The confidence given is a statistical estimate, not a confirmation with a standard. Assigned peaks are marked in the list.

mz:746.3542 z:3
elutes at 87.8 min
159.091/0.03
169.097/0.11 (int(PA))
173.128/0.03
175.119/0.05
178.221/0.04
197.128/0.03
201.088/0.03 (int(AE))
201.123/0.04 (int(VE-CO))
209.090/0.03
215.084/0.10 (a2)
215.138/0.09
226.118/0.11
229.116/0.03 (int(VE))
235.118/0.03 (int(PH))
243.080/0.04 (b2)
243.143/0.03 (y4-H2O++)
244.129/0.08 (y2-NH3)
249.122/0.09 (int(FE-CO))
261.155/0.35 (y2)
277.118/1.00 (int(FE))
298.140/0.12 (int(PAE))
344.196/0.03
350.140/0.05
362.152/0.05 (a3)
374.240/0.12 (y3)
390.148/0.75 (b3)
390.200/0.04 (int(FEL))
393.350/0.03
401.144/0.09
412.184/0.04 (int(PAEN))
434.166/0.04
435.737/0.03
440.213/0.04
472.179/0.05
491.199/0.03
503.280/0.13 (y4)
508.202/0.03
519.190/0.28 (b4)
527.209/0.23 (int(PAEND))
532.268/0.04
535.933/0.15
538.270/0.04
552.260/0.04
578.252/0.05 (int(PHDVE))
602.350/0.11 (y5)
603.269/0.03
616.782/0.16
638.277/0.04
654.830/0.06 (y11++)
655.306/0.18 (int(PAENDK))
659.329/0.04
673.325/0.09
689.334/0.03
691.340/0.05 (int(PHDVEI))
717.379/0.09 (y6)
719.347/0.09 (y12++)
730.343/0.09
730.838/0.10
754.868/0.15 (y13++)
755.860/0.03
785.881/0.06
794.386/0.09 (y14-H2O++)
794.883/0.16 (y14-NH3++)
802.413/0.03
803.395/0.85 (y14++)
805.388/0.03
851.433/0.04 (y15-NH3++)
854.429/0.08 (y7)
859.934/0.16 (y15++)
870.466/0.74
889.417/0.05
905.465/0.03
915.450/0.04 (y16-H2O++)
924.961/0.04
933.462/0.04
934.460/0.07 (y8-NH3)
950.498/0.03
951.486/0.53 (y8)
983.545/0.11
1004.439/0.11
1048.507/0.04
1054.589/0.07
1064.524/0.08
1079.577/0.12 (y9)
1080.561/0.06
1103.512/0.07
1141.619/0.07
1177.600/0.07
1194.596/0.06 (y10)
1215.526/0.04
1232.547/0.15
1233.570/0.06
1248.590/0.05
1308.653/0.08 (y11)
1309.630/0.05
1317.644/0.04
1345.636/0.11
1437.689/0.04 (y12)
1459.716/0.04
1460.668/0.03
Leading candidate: C(+39.99)VFELPAENDKPHDVEINK [moderate]

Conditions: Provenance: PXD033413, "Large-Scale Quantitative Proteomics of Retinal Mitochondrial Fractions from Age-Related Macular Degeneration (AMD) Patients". Source species: Homo sapiens. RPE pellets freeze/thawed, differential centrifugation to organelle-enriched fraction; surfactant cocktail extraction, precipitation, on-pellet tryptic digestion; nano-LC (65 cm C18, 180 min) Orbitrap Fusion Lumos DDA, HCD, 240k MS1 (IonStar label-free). Recorded for this sample: material: retinal pigment epithelium, organelle-enriched fraction; clinical group: no AMD (Minnesota Grading System stage 1). Digestion of the proteins employed trypsin. Instrument | Orbitrap Fusion Lumos.